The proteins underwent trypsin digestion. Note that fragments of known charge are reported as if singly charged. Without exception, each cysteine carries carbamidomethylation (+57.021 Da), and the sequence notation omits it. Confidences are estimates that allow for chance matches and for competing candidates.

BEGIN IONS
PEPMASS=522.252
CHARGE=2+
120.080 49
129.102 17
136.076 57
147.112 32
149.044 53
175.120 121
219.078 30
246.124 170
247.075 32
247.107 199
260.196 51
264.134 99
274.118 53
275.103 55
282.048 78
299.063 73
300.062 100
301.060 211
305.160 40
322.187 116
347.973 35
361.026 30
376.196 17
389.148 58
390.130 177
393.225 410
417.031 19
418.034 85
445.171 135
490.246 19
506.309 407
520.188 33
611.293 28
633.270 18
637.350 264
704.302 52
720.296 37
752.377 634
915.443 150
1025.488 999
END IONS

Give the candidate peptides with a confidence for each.
QYDMLAFR
Conf.: 99%

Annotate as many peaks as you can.
175.120,y1
322.187,y2
393.225,y3
506.309,y4
637.350,y5
752.377,y6
915.443,y7
305.160,y2-NH3
376.196,y3-NH3
274.118,b2-H2O
275.103,b2-NH3
389.148,b3-H2O
390.130,b3-NH3
520.188,b4-H2O
633.270,b5-H2O
704.302,b6-H2O
264.134,a2
219.078,internal DM-CO
247.075,internal DM
120.080,imm F
136.076,imm Y

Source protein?
SFRICE_027297 (SFRICE_027297, A0A2H1VG74, Spodoptera frugiperda), residues 552 to 559 (not unique: other genes encoding it, 2).

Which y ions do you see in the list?
y1, y2, y3, y4, y5, y6 and y7.